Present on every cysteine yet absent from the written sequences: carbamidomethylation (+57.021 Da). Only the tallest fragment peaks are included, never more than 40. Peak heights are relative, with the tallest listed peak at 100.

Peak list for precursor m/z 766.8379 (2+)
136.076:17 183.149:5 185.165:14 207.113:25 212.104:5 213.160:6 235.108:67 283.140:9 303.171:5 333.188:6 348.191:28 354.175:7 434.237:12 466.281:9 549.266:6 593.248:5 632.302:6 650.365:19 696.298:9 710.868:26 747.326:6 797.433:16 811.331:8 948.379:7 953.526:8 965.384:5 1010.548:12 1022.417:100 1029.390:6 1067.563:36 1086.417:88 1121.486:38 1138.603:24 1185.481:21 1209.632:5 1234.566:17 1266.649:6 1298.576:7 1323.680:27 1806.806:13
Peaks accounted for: 333.188 = y3; 434.237 = y4; 549.266 = y5; 696.298 = y6; 811.331 = y7; 1029.390 = y8; 1086.417 = y9; 1185.481 = y10; 593.248 = y10^2; 1298.576 = y11; 235.108 = b2; 348.191 = b3; 632.302 = y6-CH4SO; 747.326 = y7-CH4SO; 1022.417 = y9-CH4SO; 1121.486 = y10-CH4SO; 1234.566 = y11-CH4SO; 207.113 = a2; 185.165 = int(LV-CO); 213.160 = int(LV); 136.076 = Imm-Y
Best hit: YALVGW[+31.9898]DM[+15.9949]DTTGR
Confidence: 90%
Other possibilities: none found
Modified residues: dioxidation on W6 and oxidation on M8
Elemental formula: C65H97N17O24S
Theoretical neutral mass: 1531.6613 Da
Intensity explained: 67%
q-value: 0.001
Order taken from the database: Y1-A2, T11-R13

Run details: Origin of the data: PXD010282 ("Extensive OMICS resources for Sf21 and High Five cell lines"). Species listed for the study: Spodoptera frugiperda and Trichoplusia ni. Digestion enzyme: trypsin. Peaks come from MaxQuant's processed lists, in which most multiply charged fragments are given as 1+.